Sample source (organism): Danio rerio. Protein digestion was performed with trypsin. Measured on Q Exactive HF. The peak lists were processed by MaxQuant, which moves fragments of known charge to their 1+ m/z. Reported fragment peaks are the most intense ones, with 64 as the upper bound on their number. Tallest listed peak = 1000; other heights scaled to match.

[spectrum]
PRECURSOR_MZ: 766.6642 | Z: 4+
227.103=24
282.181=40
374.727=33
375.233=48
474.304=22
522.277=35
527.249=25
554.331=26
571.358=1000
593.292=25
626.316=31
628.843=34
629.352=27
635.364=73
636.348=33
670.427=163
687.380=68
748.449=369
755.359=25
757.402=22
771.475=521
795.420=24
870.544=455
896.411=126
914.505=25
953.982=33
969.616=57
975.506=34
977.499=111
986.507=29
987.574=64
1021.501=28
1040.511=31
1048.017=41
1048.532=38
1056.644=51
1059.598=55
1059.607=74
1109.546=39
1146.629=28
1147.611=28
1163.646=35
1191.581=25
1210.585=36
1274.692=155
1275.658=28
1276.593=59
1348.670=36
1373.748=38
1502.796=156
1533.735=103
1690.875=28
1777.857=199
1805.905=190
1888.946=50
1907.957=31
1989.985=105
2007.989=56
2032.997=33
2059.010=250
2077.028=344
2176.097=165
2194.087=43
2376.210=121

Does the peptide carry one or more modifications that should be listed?
No, nothing to report.

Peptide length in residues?
The peptide is 28 residues long.

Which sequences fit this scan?
DRLHILPVDSQVESTDTTSVVTVPVSLR (near certain)

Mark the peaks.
{"374.73": "b6^2", "375.23": "y3", "474.30": "y4", "522.28": "b4", "527.25": "PVDSQ internal", "554.33": "y5-NH3", "571.36": "y5", "626.32": "PVDSQV internal", "628.84": "b11-H2O^2", "635.36": "b5", "670.43": "y6", "687.38": "b12^2", "748.45": "b6", "771.48": "y7", "795.42": "b14^2", "870.54": "y8", "953.98": "b17^2", "969.62": "y9", "1048.02": "b19^2", "1056.64": "y10", "1059.60": "b9", "1146.63": "b10", "1274.69": "b11", "1373.75": "b12", "1502.80": "b13", "1690.88": "b15", "1805.91": "b16", "1888.95": "b17-H2O", "1989.99": "b18-H2O", "2007.99": "b18", "2077.03": "b19-H2O", "2176.10": "b20-H2O", "2194.09": "b20", "2376.21": "b22-H2O"}

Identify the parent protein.
Titin isoform X1 (ttn.2, A0AC58GHF7), residues 14552 to 14579.

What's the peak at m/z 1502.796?
The peak at m/z 1502.796 is assigned to b13, which represents the first 13 residues (DRLHILPVDSQVE), charge 1+.

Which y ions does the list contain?
y3, y4, y5, y6, y7, y8, y9 and y10.